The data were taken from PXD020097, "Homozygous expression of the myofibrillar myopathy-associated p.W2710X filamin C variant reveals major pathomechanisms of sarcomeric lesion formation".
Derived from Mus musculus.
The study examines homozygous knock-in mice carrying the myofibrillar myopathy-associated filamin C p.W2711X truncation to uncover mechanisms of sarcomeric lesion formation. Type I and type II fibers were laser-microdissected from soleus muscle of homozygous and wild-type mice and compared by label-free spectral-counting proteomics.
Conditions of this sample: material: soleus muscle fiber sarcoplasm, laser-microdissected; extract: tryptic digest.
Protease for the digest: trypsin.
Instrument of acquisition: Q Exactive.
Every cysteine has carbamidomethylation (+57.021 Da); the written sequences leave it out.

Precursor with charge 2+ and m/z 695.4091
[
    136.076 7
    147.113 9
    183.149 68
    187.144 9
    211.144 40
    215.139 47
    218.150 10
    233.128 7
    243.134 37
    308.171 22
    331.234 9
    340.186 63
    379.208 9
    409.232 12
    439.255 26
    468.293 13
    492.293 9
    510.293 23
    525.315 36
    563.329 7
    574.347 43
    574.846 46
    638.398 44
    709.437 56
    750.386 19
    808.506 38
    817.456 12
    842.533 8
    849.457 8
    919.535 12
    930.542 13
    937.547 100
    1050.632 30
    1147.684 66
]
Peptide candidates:
- IEPLEVALGHLAK [0.99]
Mods: none
Precursor mass error: +0.6 ppm
Intensity explained: 88%
Backbone bonds with an ion: 11 of 12
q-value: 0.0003
Measured neutral mass: 1388.804 Da
Fragment assignments:
y1	147.113
internal-PL-CO	183.149
internal-PL	211.144
a2	215.139
y2	218.150
b2	243.134
internal-LGH	308.171
y3	331.234
b3	340.186
internal-ALGH	379.208
internal-PLEV	439.255
y4	468.293
internal-PLEVA	510.293
y5	525.315
y11++	574.347
y11++ 13C	574.846
y6	638.398
y7	709.437
y8	808.506
y9-H2O	919.535
y9	937.547
y10	1050.632
y11	1147.684